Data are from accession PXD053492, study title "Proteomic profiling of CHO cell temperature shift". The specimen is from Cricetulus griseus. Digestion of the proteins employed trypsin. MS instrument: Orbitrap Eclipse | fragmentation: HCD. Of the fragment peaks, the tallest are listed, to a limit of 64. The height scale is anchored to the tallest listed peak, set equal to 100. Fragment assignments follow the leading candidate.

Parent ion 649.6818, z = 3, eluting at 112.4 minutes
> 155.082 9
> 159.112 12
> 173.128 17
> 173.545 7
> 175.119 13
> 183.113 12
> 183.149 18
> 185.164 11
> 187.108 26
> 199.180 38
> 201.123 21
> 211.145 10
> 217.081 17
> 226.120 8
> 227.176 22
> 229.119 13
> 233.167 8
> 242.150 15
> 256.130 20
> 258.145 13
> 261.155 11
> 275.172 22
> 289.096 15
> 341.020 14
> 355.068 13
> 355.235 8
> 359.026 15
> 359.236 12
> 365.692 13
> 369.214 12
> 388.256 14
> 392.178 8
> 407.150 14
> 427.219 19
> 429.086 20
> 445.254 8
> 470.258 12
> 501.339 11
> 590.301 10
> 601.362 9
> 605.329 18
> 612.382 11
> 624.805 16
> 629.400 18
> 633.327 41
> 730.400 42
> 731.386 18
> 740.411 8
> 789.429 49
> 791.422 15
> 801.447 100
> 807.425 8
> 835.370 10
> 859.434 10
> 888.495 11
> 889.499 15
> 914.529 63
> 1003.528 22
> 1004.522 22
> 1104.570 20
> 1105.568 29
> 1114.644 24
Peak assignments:
| m/z | ion |
|---|---|
| 199.180 | a2 |
| 227.176 | b2 |
| 258.145 | y2-17 |
| 275.172 | y2 |
| 355.235 | b3 |
| 388.256 | y3 |
| 427.219 | int(PITD) |
| 470.258 | b4 |
| 501.339 | y4 |
| 605.329 | a5 |
| 629.400 | y5 |
| 633.327 | b5 |
| 789.429 | y6 |
| 888.495 | y7 |
| 1003.528 | y8 |
| 1104.570 | y9 |
Assignment: LLQDYPITDVC[+57.0215]QILQK
Estimated confidence: very high
PTMs: carbamidomethylation on C11
Molecular formula: C87H143N21O27S
Monoisotopic mass: 1946.0183 Da
Precursor mass error: +2.7 ppm
Explained intensity: 30%
Bonds covered: 12 of 15
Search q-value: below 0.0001
Source protein: TBC1 domain family member 13 (Tbc1d13, G3IJA9)
Residues: 377-392
Neutral mass: 1946.024 Da
Residues whose order the peaks leave open: P6-I7, Q15-K16